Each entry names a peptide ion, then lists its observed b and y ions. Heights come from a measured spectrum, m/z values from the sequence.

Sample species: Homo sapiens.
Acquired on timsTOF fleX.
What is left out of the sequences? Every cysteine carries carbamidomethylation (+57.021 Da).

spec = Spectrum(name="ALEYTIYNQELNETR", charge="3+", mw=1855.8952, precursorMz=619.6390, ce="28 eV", peak_mz=np.array([314.171, 405.209, 445.222, 502.244, 519.252, 578.282, 583.775, 632.336, 690.841, 691.366, 761.379, 772.373, 836.894, 854.429, 889.437, 893.436, 1003.480, 1096.531, 1166.544, 1452.701]), RelativeIntensity=np.array([37, 100, 48, 26, 48, 72, 32, 66, 63, 18, 15, 26, 40, 45, 40, 31, 18, 13, 49, 32]), ion=["b3", "y3", "y7++", "y8++", "y4", "b5", "y9++", "y5", "y11++", "b6", "y6", "y12++", "y13++", "b7", "y7", "y14++", "y8", "b9", "y9", "b12"])

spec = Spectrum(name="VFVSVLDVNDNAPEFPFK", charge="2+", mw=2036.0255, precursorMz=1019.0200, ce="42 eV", peak_mz=np.array([346.213, 391.234, 433.245, 532.313, 538.302, 645.397, 667.345, 760.424, 764.398, 835.435, 859.492, 949.478, 973.535, 1064.505, 1088.562, 1178.548, 1202.605, 1273.642, 1277.616, 1392.643, 1499.738, 1505.727, 1604.796, 1646.806, 1691.828]), RelativeIntensity=np.array([7, 27, 25, 38, 81, 43, 49, 44, 41, 100, 46, 53, 76, 29, 22, 65, 7, 35, 37, 26, 56, 47, 29, 29, 46]), ion=["b3", "y3", "b4", "b5", "y4", "b6", "y5", "b7", "y6", "y7", "b8", "y8", "b9", "y9", "b10", "y10", "b11", "b12", "y11", "y12", "b14", "y13", "y14", "b15", "y15"])

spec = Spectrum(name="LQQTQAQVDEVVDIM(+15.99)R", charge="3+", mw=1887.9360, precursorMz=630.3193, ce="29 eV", peak_mz=np.array([325.171, 370.208, 435.238, 471.256, 496.740, 550.265, 599.315, 610.303, 649.334, 670.352, 748.402, 798.410, 877.445, 897.479, 992.472, 1012.506, 1091.540, 1141.548]), RelativeIntensity=np.array([44, 49, 38, 31, 59, 24, 16, 42, 100, 51, 58, 30, 28, 59, 60, 26, 16, 53]), ion=["y5++", "b3", "y3", "b4", "y8++", "y4", "b5", "y10++", "y5", "b6", "y6", "b7", "y7", "b8", "y8", "b9", "y9", "b10"])

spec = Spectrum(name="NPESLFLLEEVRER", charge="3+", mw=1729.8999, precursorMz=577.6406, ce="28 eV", peak_mz=np.array([341.146, 409.212, 522.296, 595.830, 652.372, 695.888, 760.409, 801.414, 808.936, 1190.653]), RelativeIntensity=np.array([52, 49, 53, 100, 57, 33, 75, 40, 42, 41]), ion=["b3", "y6++", "y8++", "y9++", "y10++", "y11++", "y12++", "b7", "y13++", "y9"])

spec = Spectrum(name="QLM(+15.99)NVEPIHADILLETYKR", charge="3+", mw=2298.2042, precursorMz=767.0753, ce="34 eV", peak_mz=np.array([348.687, 389.185, 503.228, 518.313, 567.325, 575.290, 602.297, 679.875, 689.345, 696.367, 731.339, 784.943, 809.452, 849.465, 866.951, 898.999, 922.536, 941.476, 956.020, 1029.538, 1035.620, 1063.054, 1150.647, 1221.684]), RelativeIntensity=np.array([71, 45, 33, 69, 5, 46, 40, 66, 100, 45, 27, 49, 38, 33, 55, 44, 11, 13, 24, 40, 13, 28, 28, 44]), ion=["y5++", "b3", "b4", "y8++", "y4", "b10++", "b5", "y11++", "b12++", "y5", "b6", "y13++", "y6", "y14++", "b15++", "y15++", "y7", "b8", "y16++", "y17++", "y8", "b18++", "y9", "y10"])

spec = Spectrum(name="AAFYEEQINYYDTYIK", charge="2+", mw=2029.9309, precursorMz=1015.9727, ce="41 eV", peak_mz=np.array([290.150, 582.256, 639.335, 711.298, 802.398, 839.357, 952.441, 965.461, 1066.484, 1079.504, 1192.589, 1229.547, 1320.647, 1392.611, 1578.732]), RelativeIntensity=np.array([90, 41, 100, 26, 37, 29, 45, 47, 49, 24, 10, 47, 22, 44, 25]), ion=["b3", "b5", "y5", "b6", "y6", "b7", "b8", "y7", "b9", "y8", "y9", "b10", "y10", "b11", "y12"])

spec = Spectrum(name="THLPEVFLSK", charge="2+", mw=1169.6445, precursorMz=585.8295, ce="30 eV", peak_mz=np.array([234.145, 239.114, 347.229, 352.198, 494.297, 578.293, 593.366, 677.362, 722.408, 819.461, 824.430, 932.545, 937.514, 1024.546]), RelativeIntensity=np.array([18, 26, 22, 76, 2, 20, 15, 11, 15, 100, 14, 58, 3, 15]), ion=["y2", "b2", "y3", "b3", "y4", "b5", "y5", "b6", "y6", "y7", "b7", "y8", "b8", "b9"])

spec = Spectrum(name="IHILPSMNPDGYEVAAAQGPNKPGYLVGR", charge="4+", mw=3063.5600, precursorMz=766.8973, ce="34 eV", peak_mz=np.array([251.150, 364.234, 396.725, 453.747, 477.318, 550.814, 574.371, 579.325, 588.298, 643.354, 661.403, 664.378, 669.829, 678.873, 714.391, 734.350, 749.910, 761.430, 783.885, 792.444, 799.444, 854.922, 863.965, 889.525, 906.487, 945.497, 974.008, 1031.507, 1031.521, 1080.048, 1100.621, 1157.643, 1175.588, 1202.589, 1338.651]), RelativeIntensity=np.array([21, 19, 23, 15, 22, 28, 6, 27, 19, 19, 25, 8, 18, 37, 32, 13, 100, 16, 20, 60, 33, 19, 26, 3, 51, 22, 42, 18, 17, 22, 2, 12, 16, 9, 2]), ion=["b2", "b3", "b7++", "b8++", "b4", "y10++", "b5", "y11++", "b11++", "y12++", "b6", "y6", "b12++", "y13++", "y14++", "b13++", "y15++", "y7", "b14++", "b7", "y16++", "b16++", "y17++", "y8", "b8", "y18++", "y19++", "b20++", "y20++", "y21++", "y10", "y11", "b11", "y23++", "b12"])

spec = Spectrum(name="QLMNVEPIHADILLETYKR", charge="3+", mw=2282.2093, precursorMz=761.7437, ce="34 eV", peak_mz=np.array([242.150, 373.190, 487.233, 518.313, 567.325, 586.302, 624.806, 679.875, 681.348, 696.367, 715.344, 737.890, 784.943, 809.452, 849.465, 898.999, 922.536, 925.481, 956.020, 1021.541, 1035.620, 1221.684, 1358.743, 1697.922]), RelativeIntensity=np.array([93, 70, 68, 60, 41, 59, 65, 97, 62, 51, 43, 70, 100, 62, 89, 62, 66, 86, 94, 81, 33, 55, 22, 22]), ion=["b2", "b3", "b4", "y8++", "y4", "b5", "b11++", "y11++", "b12++", "y5", "b6", "b13++", "y13++", "y6", "y14++", "y15++", "y7", "b8", "y16++", "y17++", "y8", "y10", "y11", "y14"])

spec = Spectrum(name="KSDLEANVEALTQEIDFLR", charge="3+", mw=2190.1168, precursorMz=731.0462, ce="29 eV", peak_mz=np.array([288.203, 379.688, 429.222, 435.271, 444.245, 493.743, 511.269, 529.262, 550.298, 567.811, 573.288, 585.804, 603.330, 644.325, 667.851, 717.385, 758.368, 809.925, 821.420, 857.436, 874.447, 878.934, 952.468, 986.479, 988.502, 1009.010, 1021.531, 1032.018, 1057.516, 1134.615, 1170.600, 1205.652, 1334.695]), RelativeIntensity=np.array([13, 8, 19, 20, 18, 36, 65, 64, 35, 30, 8, 100, 13, 22, 16, 13, 38, 18, 14, 20, 9, 14, 18, 27, 2, 8, 35, 11, 58, 9, 71, 10, 6]), ion=["y2", "b7++", "b8++", "y3", "b4", "b9++", "y8++", "b10++", "y4", "y9++", "b5", "b11++", "y10++", "b6", "y11++", "y12++", "b7", "y14++", "b15++", "b8", "y15++", "b16++", "b17++", "b9", "y17++", "b18++", "y8", "y18++", "b10", "y9", "b11", "y10", "y11"])

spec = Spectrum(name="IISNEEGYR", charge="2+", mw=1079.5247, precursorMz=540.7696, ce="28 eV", peak_mz=np.array([227.175, 314.207, 338.182, 395.204, 428.250, 524.246, 557.293, 653.289, 686.336, 767.332, 854.364, 906.420, 967.448]), RelativeIntensity=np.array([3, 5, 2, 10, 2, 8, 3, 5, 3, 16, 100, 1, 8]), ion=["b2", "b3", "y2", "y3", "b4", "y4", "b5", "y5", "b6", "y6", "y7", "b8", "y8"])